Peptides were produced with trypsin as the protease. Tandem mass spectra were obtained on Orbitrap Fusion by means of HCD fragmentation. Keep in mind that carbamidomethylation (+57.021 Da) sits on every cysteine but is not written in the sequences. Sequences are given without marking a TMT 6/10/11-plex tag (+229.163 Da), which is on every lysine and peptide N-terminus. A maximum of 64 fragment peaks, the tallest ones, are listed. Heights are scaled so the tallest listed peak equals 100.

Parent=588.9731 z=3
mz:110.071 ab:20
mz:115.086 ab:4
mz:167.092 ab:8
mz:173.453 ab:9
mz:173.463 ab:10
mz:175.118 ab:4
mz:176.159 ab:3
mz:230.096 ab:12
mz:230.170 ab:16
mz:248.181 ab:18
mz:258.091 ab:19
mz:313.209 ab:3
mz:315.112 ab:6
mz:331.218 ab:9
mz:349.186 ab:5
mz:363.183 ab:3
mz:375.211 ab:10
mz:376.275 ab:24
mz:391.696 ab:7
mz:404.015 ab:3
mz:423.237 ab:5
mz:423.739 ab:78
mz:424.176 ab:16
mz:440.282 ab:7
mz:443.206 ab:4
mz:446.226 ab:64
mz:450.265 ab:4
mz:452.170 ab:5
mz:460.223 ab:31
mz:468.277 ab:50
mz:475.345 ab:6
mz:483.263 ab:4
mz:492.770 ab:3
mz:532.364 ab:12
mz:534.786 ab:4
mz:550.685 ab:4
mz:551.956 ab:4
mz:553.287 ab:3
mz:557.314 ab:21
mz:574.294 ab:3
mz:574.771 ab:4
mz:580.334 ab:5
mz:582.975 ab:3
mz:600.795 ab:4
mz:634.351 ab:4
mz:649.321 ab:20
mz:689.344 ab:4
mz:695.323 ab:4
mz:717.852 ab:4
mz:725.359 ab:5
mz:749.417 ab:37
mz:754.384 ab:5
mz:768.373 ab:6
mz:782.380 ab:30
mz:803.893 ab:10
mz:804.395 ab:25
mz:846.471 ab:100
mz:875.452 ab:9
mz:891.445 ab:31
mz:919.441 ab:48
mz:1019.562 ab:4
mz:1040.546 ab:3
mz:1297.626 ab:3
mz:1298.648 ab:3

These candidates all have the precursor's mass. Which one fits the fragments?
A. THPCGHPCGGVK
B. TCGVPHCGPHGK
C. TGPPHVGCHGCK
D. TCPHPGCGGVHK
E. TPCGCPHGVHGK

A
Series b and y, matched ions: 21 for A, 4 for B, 5 for C, 7 for D and 4 for E.

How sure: almost certain
Peak annotations:
* 110.071 = immonium H
* 230.096 = int(PC-CO)
* 230.170 = whole tag
* 258.091 = int(PC)
* 315.112 = int(PCG)
* 331.218 = b1
* 363.183 = b4++
* 375.211 = y5++
* 376.275 = y1
* 391.696 = b5++
* 423.739 = y6++
* 440.282 = a2
* 450.265 = b2-H2O
* 452.170 = int(HPCG)
* 460.223 = b6++
* 468.277 = b2
* 475.345 = y2
* 532.364 = y3
* 582.975 = p-H2O+++
* 600.795 = y9++
* 649.321 = y10++
* 695.323 = b11++
* 717.852 = y11++
* 725.359 = b4
* 749.417 = y5
* 754.384 = a5
* 782.380 = b5
* 846.471 = y6
* 891.445 = a6
* 919.441 = b6
* 1040.546 = y8
* 1297.626 = y10